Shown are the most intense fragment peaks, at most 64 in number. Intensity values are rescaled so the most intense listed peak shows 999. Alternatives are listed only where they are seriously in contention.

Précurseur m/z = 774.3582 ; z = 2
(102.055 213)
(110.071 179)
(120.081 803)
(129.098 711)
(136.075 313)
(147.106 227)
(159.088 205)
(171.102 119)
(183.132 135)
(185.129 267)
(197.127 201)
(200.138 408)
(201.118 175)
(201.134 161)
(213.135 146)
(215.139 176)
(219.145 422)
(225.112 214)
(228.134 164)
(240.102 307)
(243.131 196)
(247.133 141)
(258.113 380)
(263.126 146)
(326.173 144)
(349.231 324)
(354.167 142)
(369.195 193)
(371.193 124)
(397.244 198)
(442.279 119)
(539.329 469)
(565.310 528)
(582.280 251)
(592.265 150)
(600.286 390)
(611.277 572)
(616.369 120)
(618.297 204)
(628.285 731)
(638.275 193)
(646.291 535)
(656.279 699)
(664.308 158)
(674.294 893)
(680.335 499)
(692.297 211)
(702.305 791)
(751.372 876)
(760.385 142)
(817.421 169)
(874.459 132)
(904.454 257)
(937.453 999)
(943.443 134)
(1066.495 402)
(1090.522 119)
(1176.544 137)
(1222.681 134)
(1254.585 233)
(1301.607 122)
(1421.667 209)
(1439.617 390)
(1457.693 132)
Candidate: (-17.03)-QIEQEWADGSFVR, 0.99
PTMs: cyclisation to pyroglutamate on the N-terminus | Theoretical neutral mass: 1546.7052 Da | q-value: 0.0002 | Measured neutral mass: 1546.702 Da
Fragment matches:
102.055  imm. E
120.081  imm. F
197.127  a2+
326.173  a3+
354.167  b3+
371.193  int IEQ
565.310  y5+
680.335  y6+
751.372  y7+
937.453  y8+
1066.495  y9+
1176.544  y10-H2O+

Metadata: enzyme=trypsin.